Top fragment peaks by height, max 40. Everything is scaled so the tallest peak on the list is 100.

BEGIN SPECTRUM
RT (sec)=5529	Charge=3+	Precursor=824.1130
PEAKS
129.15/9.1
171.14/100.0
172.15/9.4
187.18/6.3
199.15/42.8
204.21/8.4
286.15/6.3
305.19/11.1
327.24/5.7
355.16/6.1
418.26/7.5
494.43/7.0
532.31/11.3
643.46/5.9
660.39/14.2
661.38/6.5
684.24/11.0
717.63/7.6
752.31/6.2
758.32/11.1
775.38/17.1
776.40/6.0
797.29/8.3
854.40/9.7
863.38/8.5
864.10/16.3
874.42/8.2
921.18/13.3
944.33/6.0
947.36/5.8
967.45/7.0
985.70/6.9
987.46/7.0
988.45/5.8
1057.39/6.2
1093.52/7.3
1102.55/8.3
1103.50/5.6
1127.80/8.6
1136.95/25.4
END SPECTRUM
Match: VVSGGTEN[Deamidated]HLFLLDLVDKNLTGK (70%)
Measured neutral mass: 2469.317 Da
Assignments: 171.14 -> a2 | 199.15 -> b2 | 1136.95 -> y21^2 | 775.38 -> y7 | 660.39 -> y6 | 921.18 -> y16^2 | 532.31 -> y5 | 305.19 -> y3 | 758.32 -> y21^3 or y7-17 | 854.40 -> a9 or y15-18^2 | 129.15 -> y1-18 | 1127.80 -> y21-18^2 | 863.38 -> y15^2 | 204.21 -> y2 | 1102.55 -> y10 | 874.42 -> y8 | 418.26 -> y4 | 494.43 -> y9^2 | 967.45 -> a10 | 987.46 -> y9 | 985.70 -> y17^2 | 661.38 -> y6 iso1 | 286.15 -> b3 | 187.18 -> y2-17 | 776.40 -> y7 iso1 | 643.46 -> y6-17 | 1103.50 -> y10 iso1

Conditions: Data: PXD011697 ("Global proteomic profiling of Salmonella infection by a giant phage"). Organism: Salmonella phage SPN3US. Sample conditions: material: cells; medium: M9CA medium with glucose. The digesting enzyme was trypsin. Recorded on Orbitrap Fusion Lumos. Low-resolution MS/MS; allow 0.5 m/z on fragment masses.